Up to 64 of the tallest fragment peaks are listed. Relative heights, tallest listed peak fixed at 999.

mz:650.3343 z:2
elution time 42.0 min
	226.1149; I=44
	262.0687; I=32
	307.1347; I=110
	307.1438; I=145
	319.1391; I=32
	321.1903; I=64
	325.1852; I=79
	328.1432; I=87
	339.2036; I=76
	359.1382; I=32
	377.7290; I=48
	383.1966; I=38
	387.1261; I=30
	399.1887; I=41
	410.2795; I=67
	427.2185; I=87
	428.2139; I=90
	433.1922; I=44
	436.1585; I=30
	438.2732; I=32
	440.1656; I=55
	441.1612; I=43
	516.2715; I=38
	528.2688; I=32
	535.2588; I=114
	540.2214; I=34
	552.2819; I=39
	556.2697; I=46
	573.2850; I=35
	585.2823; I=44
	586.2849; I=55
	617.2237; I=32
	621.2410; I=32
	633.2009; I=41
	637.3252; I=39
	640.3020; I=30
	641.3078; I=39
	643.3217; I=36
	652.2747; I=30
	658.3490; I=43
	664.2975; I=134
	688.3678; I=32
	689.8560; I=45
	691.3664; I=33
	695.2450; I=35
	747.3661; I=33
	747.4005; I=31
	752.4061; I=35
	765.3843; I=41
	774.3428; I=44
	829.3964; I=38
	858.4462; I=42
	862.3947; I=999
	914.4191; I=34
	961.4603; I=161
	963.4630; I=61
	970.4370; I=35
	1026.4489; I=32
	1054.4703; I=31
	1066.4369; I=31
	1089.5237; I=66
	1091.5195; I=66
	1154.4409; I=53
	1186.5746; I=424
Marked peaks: 307.1438 [y(2)]; 535.2588 [y(4)]; 664.2975 [y(5)]; 862.3947 [y(7)]; 961.4603 [y(8)]; 1089.5237 [y(9)]; 1186.5746 [y(10)]; 339.2036 [b(3)]; 438.2732 [b(4)]; 585.2823 [y(10)-NH3++]; 321.1903 [b(3)-H2O]; 747.4005 [b(7)-H2O]; 410.2795 [a(4)]; 325.1852 [internal PQV]; 427.2185 [internal VPTE]
Best match: LPQVPTEVEC(+57.02)K, 99%
Modified residues: carbamidomethylation on C10; Molecular formula: C56H94N14O19S; Theoretical neutral mass: 1298.6540 Da; Explained intensity: 55%; Cleavages seen: 7 of 10; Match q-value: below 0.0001; Measured neutral mass: 1298.654 Da

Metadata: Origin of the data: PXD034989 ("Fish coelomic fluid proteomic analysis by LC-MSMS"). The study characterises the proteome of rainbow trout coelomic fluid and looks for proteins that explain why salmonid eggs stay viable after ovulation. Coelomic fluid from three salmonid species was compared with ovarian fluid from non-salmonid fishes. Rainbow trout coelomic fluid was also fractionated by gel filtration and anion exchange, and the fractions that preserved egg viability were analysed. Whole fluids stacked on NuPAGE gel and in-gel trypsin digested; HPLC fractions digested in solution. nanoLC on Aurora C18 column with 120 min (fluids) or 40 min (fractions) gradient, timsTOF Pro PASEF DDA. Proteins were digested with trypsin. MS used: timsTOF Pro.